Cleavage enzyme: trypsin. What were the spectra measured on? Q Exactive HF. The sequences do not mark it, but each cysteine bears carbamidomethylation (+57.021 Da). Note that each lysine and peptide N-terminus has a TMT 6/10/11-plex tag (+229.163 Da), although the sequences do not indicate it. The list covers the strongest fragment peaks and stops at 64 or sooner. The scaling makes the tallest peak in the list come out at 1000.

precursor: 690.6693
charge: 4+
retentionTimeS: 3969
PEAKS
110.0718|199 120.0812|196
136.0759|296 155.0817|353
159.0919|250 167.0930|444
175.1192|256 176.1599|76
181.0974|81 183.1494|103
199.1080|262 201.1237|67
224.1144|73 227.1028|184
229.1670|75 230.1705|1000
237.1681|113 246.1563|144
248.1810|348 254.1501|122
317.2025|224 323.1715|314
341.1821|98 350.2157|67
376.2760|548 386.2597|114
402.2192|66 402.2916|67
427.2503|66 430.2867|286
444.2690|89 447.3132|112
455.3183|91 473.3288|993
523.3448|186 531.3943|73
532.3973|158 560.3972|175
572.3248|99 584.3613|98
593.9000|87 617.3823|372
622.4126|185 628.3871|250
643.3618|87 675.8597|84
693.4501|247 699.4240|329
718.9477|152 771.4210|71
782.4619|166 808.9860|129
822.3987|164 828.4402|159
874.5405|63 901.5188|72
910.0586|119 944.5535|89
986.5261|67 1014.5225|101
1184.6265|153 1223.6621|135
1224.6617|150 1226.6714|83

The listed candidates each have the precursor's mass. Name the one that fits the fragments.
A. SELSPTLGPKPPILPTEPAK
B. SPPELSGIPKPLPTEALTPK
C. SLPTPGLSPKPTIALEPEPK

SLPTPGLSPKPTIALEPEPK, labeled C. Tally of matched b and y ions: 3 for A, 5 for B and 12 for C.

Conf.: high, 99%
Fragment matches:
376.2760  y1
473.3288  y2
237.1681  y2^2
699.4240  y4
350.2157  y4^2
317.2025  b1
430.2867  b2
628.3871  b4
782.4619  b6
718.9477  b10^2
874.5405  b13^2
910.0586  b14^2
455.3183  y2-18
584.3613  y3-18
808.9860  b12-18^2
402.2916  a2
230.1705  intact tag